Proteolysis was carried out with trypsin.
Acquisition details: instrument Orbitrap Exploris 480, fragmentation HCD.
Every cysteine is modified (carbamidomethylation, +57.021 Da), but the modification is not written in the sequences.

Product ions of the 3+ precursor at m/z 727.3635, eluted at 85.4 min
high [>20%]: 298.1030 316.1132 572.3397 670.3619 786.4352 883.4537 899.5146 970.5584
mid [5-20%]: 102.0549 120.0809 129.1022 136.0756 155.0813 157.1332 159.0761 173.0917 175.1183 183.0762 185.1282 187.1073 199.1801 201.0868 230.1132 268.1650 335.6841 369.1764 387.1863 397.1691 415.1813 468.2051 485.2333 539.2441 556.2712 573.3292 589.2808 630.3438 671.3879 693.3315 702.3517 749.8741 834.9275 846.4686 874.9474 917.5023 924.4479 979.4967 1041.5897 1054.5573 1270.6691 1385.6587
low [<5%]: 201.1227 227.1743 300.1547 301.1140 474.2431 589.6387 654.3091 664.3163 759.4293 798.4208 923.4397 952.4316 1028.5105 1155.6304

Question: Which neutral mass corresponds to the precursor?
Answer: Result 2179.069 Da; calc: (m/z − 1.00728) × 3.

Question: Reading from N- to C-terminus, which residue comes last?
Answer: R = arginine.

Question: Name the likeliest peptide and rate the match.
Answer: EADVPGILGNCHASGTEIIAR (99%)

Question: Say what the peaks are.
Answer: 175.12: y1 | 759.43: y7 | 846.47: y8 | 917.50: y9 | 1054.56: y10 | 1385.66: y13 | 693.33: y13(2+) | 749.87: y14(2+) | 834.93: y16(2+) | 883.45: y17(2+) | 201.09: b2 | 316.11: b3 | 415.18: b4 | 874.95: y17-NH3(2+) | 183.08: b2-H2O | 298.10: b3-H2O | 397.17: b4-H2O | 102.05: a1 | 173.09: a2 | 387.19: a4 | 155.08: int PG | 159.08: int AS | 199.18: int IL-CO | 227.17: int IL | 268.17: int PGI | 369.18: int DVPG
Likely interfering peptide: ALDNAALDVPAGSLK, charge 2, m/z 727.90; its peaks: 185.13: b2 | 300.15: b3 | 485.23: b5 | 556.27: b6 | 572.34: y6 | 786.44: y8 | 899.51: y9 | 970.56: y10 | 1041.59: y11 | 1155.63: y12 | 1270.67: y13